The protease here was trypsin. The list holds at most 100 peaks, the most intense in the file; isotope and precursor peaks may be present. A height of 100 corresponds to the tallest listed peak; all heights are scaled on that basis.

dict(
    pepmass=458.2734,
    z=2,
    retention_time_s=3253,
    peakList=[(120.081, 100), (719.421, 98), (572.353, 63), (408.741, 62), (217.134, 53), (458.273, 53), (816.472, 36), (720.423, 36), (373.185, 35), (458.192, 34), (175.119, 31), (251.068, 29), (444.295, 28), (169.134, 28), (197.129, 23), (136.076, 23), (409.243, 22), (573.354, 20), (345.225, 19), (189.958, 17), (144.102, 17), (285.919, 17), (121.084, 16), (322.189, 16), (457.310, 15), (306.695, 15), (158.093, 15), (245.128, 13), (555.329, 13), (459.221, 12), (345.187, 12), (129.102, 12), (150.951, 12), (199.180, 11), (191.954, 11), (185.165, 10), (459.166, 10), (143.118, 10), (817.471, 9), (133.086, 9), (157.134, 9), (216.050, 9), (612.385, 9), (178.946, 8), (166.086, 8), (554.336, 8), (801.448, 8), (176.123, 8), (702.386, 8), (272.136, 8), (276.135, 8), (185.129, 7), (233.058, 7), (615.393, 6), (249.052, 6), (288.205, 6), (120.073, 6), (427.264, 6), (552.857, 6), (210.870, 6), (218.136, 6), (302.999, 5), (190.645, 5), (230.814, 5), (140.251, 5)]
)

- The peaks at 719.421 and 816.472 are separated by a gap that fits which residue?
  That is a gap of 97.051, so it matches proline (P) (residue mass 97.053).

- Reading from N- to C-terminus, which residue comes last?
  Residue: arginine (R).

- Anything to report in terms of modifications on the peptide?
  None.

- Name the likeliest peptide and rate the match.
  VPFQVGIR
Est. probability: 99%

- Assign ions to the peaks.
  imm. F: 120.081
imm. F+i: 121.084
y1-NH3: 158.093
a2: 169.134
y1: 175.119
y1+i: 176.123
b2: 197.129
internal PF-CO: 217.134
internal PF-CO+i: 218.136
internal PF: 245.128
internal FQ: 276.135
y2: 288.205
y3: 345.225
y7²⁺: 408.741
y7²⁺+i: 409.243
y4-NH3: 427.264
y4: 444.295
precursor²⁺: 458.273
y5-NH3: 555.329
y5: 572.353
y5+i: 573.354
y6: 719.421
y6+i: 720.423
y7: 816.472
y7+i: 817.471

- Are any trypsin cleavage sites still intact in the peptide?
  Missed sites: 0.

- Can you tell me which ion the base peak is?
  The peak at m/z 120.081 comes from imm. F, that is, the immonium ion of phenylalanine.

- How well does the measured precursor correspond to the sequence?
  The calculated m/z comes out at 458.2742, for an error of -1.7 ppm.